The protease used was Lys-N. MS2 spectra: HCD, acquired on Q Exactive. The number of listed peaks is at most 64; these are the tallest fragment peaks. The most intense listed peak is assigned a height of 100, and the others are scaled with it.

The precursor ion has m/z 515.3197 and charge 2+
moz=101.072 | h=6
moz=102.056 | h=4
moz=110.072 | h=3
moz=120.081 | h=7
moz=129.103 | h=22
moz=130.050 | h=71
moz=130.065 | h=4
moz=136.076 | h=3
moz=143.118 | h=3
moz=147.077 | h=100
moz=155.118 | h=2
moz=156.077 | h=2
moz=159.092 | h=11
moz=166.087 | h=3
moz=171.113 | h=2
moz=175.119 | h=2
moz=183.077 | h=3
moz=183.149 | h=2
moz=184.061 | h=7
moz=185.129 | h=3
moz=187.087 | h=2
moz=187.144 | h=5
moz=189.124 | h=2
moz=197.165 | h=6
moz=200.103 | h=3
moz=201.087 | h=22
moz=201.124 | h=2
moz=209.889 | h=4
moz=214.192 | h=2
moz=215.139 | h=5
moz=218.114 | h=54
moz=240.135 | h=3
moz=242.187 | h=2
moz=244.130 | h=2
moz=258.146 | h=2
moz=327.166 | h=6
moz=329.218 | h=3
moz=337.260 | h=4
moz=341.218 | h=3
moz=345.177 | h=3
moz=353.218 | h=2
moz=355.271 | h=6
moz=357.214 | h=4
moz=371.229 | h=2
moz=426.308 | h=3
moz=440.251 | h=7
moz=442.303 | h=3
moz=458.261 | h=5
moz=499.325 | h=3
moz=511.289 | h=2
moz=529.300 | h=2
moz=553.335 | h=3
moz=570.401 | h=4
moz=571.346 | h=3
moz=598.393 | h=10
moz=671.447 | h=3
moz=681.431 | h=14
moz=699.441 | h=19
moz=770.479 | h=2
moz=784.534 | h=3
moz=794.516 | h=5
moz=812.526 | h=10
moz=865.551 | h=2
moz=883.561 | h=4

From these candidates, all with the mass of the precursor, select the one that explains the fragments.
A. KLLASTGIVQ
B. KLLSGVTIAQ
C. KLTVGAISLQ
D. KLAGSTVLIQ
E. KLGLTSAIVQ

The answer is B, KLLSGVTIAQ.

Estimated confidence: 0.99
Peak annotations:
147.077 → y1+
218.114 → y2+
242.187 → b2+
355.271 → b3+
442.303 → b4+
499.325 → b5+
598.393 → b6+
699.441 → b7+
812.526 → b8+
883.561 → b9+
130.050 → y1-NH3+
200.103 → y2-H2O+
201.087 → y2-NH3+
337.260 → b3-H2O+
681.431 → b7-H2O+
341.218 → b7-H2O++
794.516 → b8-H2O+
865.551 → b9-H2O+
214.192 → a2+
570.401 → a6+
671.447 → a7+
784.534 → a8+
185.129 → internal IA
187.144 → internal TI-CO
201.124 → internal LS
215.139 → internal TI
240.135 → internal LSG-H2O
244.130 → internal SGV
258.146 → internal LSG
345.177 → internal SGVT
357.214 → internal LSGV
371.229 → internal LLSG
101.072 → immonium Q